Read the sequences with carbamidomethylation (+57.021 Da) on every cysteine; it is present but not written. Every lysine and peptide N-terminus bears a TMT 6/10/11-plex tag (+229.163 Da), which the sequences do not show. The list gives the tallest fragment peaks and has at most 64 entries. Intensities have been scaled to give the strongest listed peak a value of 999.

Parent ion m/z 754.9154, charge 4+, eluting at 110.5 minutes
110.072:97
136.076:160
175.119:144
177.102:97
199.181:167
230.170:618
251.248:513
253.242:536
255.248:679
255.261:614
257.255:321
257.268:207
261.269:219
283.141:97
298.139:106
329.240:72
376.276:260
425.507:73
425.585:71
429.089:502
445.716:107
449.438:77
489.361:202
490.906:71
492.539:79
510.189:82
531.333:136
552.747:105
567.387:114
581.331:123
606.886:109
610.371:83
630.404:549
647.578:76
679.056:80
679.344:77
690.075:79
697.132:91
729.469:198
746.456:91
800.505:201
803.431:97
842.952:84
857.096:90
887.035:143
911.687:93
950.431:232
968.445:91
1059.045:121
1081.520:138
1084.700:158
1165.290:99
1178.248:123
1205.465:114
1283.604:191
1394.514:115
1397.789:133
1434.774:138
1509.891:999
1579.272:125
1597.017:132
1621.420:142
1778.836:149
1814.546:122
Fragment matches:
immonium Y 136.076
intact tag 230.170
b(1) 329.240
y(1) 376.276
y(2) 489.361
b(3) 531.333
b(4) 630.404
b(5) 729.469
b(6) 800.505
b(13)-H2O 1434.774
Ranked matches:
1) VTTVVATPGQGPDRPQEVSYTDIK | 90%
Modified residues: only the fixed ones; Elemental formula: C127[13C]8H220N32[15N]2O43; Calculated monoisotopic mass: 3015.6283 Da; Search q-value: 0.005; Precursor neutral mass: 3015.632 Da; Residues whose order the peaks leave open: T7-D22

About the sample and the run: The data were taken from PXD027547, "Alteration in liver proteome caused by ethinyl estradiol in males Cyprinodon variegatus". Source organism: Cyprinodon variegatus. The sample: run type: fraction series; material: liver; sex: male; TMT mix: 5 ethinyl estradiol 100 ng/L pools and 5 solvent control (DMSO) pools; time: 7 days exposure. The protease here was trypsin. Recorded on LTQ Orbitrap Elite.